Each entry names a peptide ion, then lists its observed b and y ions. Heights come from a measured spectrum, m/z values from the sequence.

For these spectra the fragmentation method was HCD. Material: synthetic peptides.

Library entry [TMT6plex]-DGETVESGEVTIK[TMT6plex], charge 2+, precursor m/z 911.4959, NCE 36
345.197 (42%) <b1>
376.276 (100%) <y1>
402.219 (11%) <b2>
489.360 (33%) <y2>
531.261 (52%) <b3>
590.407 (55%) <y3>
632.309 (45%) <b4>
689.476 (27%) <y4>
731.377 (42%) <b5>
818.518 (8%) <y5>
860.420 (55%) <b6>
875.540 (22%) <y6>
947.452 (21%) <b7>
962.572 (44%) <y7>
1004.473 (15%) <b8>
1091.615 (33%) <y8>
1133.516 (54%) <b9>
1190.683 (16%) <y9>
1232.584 (34%) <b10>
1291.731 (20%) <y10>
1333.632 (25%) <b11>
1420.773 (3%) <y11>
1446.716 (14%) <b12>
1477.795 (16%) <y12>

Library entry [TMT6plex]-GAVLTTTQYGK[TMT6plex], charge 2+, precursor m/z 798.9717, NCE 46
287.192 (42%) <b1>
358.229 (100%) <b2>
376.276 (11%) <y1>
433.297 (19%) <y2>
457.297 (74%) <b3>
570.381 (33%) <b4>
596.361 (14%) <y3>
671.429 (16%) <b5>
724.419 (3%) <y4>
772.477 (5%) <b6>
825.467 (4%) <y5>
873.524 (2%) <b7>
926.514 (2%) <y6>
1001.583 (1%) <b8>
1027.562 (2%) <y7>

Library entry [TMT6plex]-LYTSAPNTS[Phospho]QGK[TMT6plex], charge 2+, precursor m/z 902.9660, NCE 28
343.254 (28%) <b1>
376.276 (100%) <y1>
433.297 (12%) <y2>
506.318 (20%) <b2>
561.356 (15%) <y3>
607.365 (15%) <b3>
694.397 (18%) <b4>
765.434 (44%) <b5>
862.487 (6%) <b6>
976.530 (6%) <b7>
1040.498 (5%) <y7>

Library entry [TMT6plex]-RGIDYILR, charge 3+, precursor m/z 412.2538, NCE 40
175.119 (100%) <y1>
193.639 (10%) <b1++>
222.150 (10%) <b2++>
278.692 (2%) <b3++>
288.203 (21%) <y2>
336.206 (91%) <b4++>
386.271 (3%) <b1>
401.287 (18%) <y3>
417.737 (10%) <b5++>
443.293 (7%) <b2>
556.377 (3%) <b3>
564.350 (24%) <y4>
671.404 (14%) <b4>
679.377 (8%) <y5>
834.467 (4%) <b5>
849.483 (6%) <y7>

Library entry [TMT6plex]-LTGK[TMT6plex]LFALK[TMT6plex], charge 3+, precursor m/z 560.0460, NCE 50
343.254 (93%) <b1>
376.276 (100%) <y1>
429.794 (31%) <b4++>
444.302 (47%) <b2>
486.336 (27%) <b5++>
489.360 (50%) <y2>
501.323 (31%) <b3>
559.871 (25%) <b6++>
560.397 (60%) <y3>
595.389 (12%) <b7++>
668.442 (5%) <y8++>
707.465 (45%) <y4>
820.549 (22%) <y5>
858.581 (10%) <b4>
971.665 (7%) <b5>
1118.734 (5%) <b6>

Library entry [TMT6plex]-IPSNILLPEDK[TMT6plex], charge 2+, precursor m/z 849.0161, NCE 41
343.254 (73%) <b1>
376.276 (54%) <y1>
440.307 (2%) <b2>
491.303 (15%) <y2>
527.339 (3%) <b3>
620.345 (4%) <y3>
641.382 (19%) <b4>
717.398 (100%) <y4>
754.466 (17%) <b5>
830.482 (20%) <y5>
867.550 (18%) <b6>
943.566 (8%) <y6>
980.634 (8%) <b7>
1056.650 (2%) <y7>
1257.725 (1%) <y9>
1354.778 (6%) <y10>

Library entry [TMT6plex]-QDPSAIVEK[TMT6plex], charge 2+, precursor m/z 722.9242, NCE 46
358.229 (43%) <b1>
359.239 (3%) <y4++>
376.276 (31%) <y1>
473.256 (100%) <b2>
505.318 (20%) <y2>
570.308 (2%) <b3>
604.387 (16%) <y3>
657.341 (14%) <b4>
717.471 (4%) <y4>
728.378 (20%) <b5>
788.508 (3%) <y5>
841.462 (6%) <b6>
875.540 (2%) <y6>
940.530 (1%) <b7>
972.593 (6%) <y7>

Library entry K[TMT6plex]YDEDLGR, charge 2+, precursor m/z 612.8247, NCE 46
175.119 (77%) <y1>
232.140 (17%) <y2>
345.224 (100%) <y3>
460.251 (13%) <y4>
521.328 (18%) <b2>
589.294 (26%) <y5>
636.355 (34%) <b3>
704.321 (4%) <y6>
765.398 (7%) <b4>
880.425 (28%) <b5>

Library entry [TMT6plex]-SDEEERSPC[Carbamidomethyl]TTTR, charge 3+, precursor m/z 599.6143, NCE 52
175.119 (73%) <y1>
276.167 (12%) <y2>
317.202 (16%) <b1>
368.176 (4%) <y6++>
377.214 (11%) <y3>
432.229 (100%) <b2>
478.262 (16%) <y4>
488.233 (20%) <b6++>
489.743 (3%) <y8++>
531.749 (6%) <b7++>
554.264 (4%) <y9++>
561.272 (61%) <b3>
618.786 (2%) <y10++>
638.293 (24%) <y5>
660.290 (2%) <b9++>
690.314 (41%) <b4>
735.345 (31%) <y6>
819.357 (16%) <b5>
822.377 (15%) <y7>

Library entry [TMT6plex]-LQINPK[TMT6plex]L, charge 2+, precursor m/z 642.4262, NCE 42
343.254 (56%) <b1>
471.313 (84%) <b2>
489.360 (8%) <y2>
576.879 (7%) <b6++>
584.397 (31%) <b3>
586.413 (100%) <y3>
698.440 (48%) <b4>
700.456 (34%) <y4>
795.493 (2%) <b5>
813.540 (11%) <y5>
941.598 (8%) <y6>